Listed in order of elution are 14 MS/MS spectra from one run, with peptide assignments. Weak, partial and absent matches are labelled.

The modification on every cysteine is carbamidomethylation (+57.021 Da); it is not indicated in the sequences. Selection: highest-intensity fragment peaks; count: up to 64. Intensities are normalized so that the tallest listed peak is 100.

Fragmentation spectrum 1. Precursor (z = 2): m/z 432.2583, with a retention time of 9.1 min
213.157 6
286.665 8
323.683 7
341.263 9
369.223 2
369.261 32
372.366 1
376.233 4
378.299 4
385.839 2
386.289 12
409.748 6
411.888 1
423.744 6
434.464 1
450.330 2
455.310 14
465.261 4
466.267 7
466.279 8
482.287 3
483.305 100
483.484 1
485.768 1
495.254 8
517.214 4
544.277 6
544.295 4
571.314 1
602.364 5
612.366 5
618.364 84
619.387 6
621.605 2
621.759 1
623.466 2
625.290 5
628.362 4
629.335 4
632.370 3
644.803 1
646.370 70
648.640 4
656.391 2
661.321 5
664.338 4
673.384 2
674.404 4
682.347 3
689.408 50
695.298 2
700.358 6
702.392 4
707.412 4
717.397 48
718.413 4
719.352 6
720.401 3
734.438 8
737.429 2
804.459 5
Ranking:
#1 RIVNYAK (50%)
Precursor neutral mass: 862.502 Da
Identified fragments: 483.305 b4, 646.370 b5, 689.408 a6, 717.397 b6, 369.261 b3, 455.310 a4, 341.263 a3, 466.279 b4-NH3, 495.254 y4, 323.683 b5++, 423.744 precursor-NH3++, 629.335 b5-NH3, 628.362 b5-H2O, 707.412 y6

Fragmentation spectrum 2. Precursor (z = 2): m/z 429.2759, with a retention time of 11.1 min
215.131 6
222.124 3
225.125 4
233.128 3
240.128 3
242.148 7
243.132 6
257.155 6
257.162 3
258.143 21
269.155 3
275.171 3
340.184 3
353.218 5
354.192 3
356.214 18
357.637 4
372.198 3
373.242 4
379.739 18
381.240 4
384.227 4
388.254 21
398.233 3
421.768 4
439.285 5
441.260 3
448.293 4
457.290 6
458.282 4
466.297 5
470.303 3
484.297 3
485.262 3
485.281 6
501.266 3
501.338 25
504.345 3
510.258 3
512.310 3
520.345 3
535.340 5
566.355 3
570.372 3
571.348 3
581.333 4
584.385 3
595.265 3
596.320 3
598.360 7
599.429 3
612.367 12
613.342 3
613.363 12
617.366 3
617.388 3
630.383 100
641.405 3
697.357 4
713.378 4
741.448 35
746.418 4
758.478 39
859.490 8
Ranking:
#1 VKEILQK (85%)
Formula: C39H72N10O11
Cleavages seen: 5 of 6
Precursor neutral mass: 856.537 Da
Identified fragments: 630.383 y5, 758.478 y6, 741.448 y6-NH3, 501.338 y4, 258.143 y2-NH3, 388.254 y3, 379.739 y6++, 612.367 y5-H2O, 613.363 y5-NH3, 242.148 int LQ, 243.132 int EI, 225.125 int EI-H2O, 275.171 y2, 566.355 b5-NH3, 470.303 b4, 340.184 b3-NH3, 257.162 y2-H2O

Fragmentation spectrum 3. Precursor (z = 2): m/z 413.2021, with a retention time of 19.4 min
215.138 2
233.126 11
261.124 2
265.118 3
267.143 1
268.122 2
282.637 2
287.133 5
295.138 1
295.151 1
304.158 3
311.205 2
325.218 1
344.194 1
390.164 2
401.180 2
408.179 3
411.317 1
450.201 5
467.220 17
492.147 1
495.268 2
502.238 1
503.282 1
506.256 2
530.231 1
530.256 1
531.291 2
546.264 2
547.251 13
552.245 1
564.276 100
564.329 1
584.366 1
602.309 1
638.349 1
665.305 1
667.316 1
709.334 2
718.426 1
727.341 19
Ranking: unknown
Precursor neutral mass: 824.390 Da

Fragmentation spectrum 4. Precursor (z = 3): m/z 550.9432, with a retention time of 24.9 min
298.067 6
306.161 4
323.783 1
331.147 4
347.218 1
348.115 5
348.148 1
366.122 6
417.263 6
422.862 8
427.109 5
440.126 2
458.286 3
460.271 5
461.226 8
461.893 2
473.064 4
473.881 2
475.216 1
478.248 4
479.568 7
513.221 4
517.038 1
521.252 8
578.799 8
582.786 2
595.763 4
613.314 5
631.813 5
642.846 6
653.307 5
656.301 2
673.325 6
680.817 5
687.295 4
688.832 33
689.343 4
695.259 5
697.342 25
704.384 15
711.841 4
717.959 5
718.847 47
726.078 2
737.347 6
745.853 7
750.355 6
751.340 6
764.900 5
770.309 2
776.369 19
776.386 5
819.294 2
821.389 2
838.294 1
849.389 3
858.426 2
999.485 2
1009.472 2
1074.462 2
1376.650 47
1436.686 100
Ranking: no peptide assigned
Precursor neutral mass: 1649.808 Da

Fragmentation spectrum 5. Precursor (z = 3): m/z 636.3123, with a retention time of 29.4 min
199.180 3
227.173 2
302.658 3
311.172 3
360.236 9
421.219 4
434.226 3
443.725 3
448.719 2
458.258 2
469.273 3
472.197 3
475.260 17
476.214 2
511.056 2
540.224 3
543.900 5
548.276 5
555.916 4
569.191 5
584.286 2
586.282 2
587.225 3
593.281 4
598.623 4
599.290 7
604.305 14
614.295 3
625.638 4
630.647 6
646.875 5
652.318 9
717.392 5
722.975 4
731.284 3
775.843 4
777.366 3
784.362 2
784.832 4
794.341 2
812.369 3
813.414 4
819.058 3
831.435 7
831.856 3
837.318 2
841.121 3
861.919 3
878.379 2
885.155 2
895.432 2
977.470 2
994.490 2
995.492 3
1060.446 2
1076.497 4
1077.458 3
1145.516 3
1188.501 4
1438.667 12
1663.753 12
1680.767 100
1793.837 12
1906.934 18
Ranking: no reliable match
Precursor neutral mass: 1905.915 Da

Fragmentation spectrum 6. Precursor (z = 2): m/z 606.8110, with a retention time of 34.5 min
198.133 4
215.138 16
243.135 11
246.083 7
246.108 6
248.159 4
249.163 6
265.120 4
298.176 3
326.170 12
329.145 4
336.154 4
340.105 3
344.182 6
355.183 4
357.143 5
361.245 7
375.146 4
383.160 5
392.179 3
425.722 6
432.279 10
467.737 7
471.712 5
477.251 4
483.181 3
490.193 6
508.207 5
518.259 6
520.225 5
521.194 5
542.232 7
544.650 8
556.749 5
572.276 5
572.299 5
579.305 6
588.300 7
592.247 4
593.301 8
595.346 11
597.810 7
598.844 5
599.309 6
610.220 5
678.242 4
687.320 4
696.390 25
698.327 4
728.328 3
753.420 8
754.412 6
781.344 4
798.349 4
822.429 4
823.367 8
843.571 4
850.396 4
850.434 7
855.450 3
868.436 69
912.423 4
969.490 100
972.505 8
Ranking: unknown
Precursor neutral mass: 1211.607 Da

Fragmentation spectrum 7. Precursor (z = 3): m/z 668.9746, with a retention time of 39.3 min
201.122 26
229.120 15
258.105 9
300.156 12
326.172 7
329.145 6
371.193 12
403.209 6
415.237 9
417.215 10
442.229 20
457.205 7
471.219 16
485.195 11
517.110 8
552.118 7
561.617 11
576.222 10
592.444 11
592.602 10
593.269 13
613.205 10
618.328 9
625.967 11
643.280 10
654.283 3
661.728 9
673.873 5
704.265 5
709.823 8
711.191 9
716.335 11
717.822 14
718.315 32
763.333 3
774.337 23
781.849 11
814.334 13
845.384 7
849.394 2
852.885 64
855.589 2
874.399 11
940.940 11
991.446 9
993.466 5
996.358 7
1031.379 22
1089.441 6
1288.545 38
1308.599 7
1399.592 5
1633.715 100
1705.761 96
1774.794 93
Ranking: unassigned
Precursor neutral mass: 2003.902 Da
Part of the spectrum fits: DLAAAQEQWEEDSKNNR (3+), giving 229.120 b2, 300.156 b3, 371.193 b4, 442.229 b5, 618.328 y5, 991.446 y8, 1633.715 y13

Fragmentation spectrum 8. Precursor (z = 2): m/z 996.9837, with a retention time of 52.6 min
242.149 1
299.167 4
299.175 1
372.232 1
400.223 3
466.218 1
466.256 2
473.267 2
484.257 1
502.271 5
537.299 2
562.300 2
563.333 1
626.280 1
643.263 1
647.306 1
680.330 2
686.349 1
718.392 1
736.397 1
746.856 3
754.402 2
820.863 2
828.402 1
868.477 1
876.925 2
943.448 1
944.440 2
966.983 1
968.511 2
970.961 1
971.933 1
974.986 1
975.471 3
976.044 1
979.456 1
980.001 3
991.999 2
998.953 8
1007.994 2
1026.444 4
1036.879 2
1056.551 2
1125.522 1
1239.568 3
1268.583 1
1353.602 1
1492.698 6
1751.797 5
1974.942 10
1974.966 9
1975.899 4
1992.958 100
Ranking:
#1 AIGSAIPDFTYSFTNNFK (25%)
Precursor neutral mass: 1991.953 Da
Identified fragments: 1992.958 precursor, 1751.797 y15, 400.223 b5, 1268.583 y10, 242.149 b3, 626.280 y10-NH3++

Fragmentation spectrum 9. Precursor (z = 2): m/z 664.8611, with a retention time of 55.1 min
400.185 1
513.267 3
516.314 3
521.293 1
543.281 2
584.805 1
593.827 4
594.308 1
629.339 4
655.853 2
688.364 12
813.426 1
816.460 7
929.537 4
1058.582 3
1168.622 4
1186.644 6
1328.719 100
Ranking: unassigned
Precursor neutral mass: 1327.708 Da

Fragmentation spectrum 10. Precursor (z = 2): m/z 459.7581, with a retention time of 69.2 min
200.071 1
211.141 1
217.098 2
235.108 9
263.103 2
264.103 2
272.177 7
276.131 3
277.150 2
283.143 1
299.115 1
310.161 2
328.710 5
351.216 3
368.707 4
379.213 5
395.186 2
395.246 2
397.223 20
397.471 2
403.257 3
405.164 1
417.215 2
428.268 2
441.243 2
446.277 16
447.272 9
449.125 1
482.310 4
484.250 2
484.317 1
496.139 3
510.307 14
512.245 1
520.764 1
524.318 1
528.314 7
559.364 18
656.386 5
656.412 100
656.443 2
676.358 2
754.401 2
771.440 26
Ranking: unidentified
Precursor neutral mass: 917.502 Da

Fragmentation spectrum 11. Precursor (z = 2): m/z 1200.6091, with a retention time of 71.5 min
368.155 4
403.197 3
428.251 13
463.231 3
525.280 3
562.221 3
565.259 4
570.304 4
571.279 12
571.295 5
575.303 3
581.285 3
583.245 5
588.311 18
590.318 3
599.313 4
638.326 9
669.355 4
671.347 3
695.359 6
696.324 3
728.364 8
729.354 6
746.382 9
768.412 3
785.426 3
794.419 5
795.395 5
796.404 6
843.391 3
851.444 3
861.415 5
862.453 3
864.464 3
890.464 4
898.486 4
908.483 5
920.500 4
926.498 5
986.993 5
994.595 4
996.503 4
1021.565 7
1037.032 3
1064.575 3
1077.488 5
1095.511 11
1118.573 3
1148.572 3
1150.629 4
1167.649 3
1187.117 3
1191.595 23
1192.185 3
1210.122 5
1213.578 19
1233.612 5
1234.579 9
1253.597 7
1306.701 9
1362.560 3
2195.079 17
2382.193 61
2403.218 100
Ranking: unidentified
Precursor neutral mass: 2399.204 Da

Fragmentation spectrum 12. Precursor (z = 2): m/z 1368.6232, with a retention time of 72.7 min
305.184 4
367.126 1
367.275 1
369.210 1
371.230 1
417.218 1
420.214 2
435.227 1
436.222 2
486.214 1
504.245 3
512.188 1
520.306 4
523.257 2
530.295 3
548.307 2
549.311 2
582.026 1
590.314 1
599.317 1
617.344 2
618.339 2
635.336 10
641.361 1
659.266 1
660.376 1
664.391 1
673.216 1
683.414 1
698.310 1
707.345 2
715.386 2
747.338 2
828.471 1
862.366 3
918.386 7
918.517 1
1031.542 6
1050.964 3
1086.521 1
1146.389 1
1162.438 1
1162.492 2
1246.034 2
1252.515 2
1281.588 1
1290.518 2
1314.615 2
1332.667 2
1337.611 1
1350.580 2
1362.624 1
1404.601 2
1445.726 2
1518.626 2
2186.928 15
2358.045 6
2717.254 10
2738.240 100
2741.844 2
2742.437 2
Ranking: unidentified
Precursor neutral mass: 2735.232 Da
Part of the spectrum fits: YTIGLSPLADNADIENEGDYYDSAK (2+), giving 305.184 y3, 435.227 b4, 548.307 b5, 635.336 b6, 918.386 y8, 1031.542 b10, 1290.518 y11, 1518.626 y13, 2186.928 y20

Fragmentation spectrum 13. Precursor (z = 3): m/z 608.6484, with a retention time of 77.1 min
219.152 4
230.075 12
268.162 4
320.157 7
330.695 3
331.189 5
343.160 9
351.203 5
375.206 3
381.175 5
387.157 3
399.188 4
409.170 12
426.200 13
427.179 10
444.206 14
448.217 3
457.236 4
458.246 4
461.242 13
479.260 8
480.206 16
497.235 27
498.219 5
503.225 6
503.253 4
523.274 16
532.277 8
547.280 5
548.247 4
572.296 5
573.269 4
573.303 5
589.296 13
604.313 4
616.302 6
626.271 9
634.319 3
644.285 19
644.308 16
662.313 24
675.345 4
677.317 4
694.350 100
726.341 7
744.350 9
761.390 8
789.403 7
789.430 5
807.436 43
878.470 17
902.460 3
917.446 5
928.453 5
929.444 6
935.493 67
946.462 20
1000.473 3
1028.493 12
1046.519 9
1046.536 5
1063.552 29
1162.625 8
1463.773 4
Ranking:
#1 NDLTAFVQGAISQQGFK (75%)
#2 DNLTAFVQGAISQQGFK (15%)
The fragments do not clearly separate these candidates.
Precursor neutral mass: 1822.923 Da
Identified fragments (best match): 694.350 y6, 935.493 y9, 807.436 y7, 1063.552 y10, 497.235 b5-H2O, 662.313 b6, 946.462 b9, 878.470 y8, 644.308 b6-H2O, 523.274 y10-H2O++, 444.206 b4, 426.200 b4-H2O, 230.075 b2, 427.179 b4-NH3, 1046.519 y10-NH3, 343.160 b3, 744.350 b7-NH3, 479.260 y4, 1162.625 y11, 532.277 y10++, 320.157 int TAF, 351.203 y3, 498.219 b5-NH3, 928.453 b9-H2O, 789.430 y7-H2O, 573.303 y11-NH3++, 677.317 y6-NH3, 457.236 int ISQQ, 1463.773 y14-H2O, 1000.473 b10-NH3, 634.319 a6

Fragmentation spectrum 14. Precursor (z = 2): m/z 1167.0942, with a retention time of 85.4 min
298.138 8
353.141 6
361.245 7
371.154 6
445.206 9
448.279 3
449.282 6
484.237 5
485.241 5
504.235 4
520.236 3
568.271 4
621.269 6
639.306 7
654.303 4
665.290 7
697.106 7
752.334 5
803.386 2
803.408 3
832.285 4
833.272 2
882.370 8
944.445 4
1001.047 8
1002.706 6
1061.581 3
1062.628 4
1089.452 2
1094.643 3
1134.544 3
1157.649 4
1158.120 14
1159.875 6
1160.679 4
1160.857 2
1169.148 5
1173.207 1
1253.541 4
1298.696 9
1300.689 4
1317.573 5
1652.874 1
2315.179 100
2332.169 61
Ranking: unassigned
Precursor neutral mass: 2332.174 Da

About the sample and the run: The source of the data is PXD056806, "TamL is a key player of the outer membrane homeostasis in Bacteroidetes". The sample was prepared from Flavobacterium johnsoniae. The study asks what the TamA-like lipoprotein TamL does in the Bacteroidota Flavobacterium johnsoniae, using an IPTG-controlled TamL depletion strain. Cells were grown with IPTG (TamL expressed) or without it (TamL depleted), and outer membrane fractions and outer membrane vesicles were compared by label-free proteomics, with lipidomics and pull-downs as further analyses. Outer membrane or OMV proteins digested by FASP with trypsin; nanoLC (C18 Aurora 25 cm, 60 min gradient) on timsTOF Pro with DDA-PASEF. Conditions of this sample: medium: CYE medium. Digested with trypsin. These spectra were measured on timsTOF Pro.